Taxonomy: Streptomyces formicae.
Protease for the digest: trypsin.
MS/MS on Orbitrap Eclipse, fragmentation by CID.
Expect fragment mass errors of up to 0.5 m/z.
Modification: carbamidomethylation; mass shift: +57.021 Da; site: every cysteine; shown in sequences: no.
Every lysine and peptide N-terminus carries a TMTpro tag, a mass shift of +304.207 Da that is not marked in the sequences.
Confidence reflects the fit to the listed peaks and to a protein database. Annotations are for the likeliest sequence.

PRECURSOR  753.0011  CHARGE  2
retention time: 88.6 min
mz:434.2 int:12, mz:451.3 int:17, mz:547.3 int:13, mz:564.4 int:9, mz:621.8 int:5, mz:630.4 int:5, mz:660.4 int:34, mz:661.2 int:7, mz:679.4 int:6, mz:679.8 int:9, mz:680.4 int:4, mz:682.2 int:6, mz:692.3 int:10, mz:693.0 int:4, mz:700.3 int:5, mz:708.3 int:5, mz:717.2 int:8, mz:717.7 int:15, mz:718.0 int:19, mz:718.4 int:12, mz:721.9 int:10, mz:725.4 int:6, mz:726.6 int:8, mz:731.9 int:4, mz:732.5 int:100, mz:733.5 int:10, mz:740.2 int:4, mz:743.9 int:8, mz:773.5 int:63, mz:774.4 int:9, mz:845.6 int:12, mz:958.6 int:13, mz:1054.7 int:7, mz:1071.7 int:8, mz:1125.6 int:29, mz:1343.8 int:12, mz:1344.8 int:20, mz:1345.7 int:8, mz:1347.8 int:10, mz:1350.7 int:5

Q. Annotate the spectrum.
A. b1 = 434.2, y1 = 451.3, b2 = 547.3, y2 = 564.4, b3 = 660.4, b3 isotope = 661.2, y4 = 732.5, y4 isotope = 733.5, precursor-H2O^2 = 743.9, b4 = 773.5, b4 isotope = 774.4, y5 = 845.6, y6 = 958.6, y7 = 1071.7

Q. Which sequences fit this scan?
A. EILIPALK, 99%

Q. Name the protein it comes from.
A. L-proline glycine betaine binding ABC transporter protein ProX (KY5_3270, A0A291Q9P9), residues 87 to 94.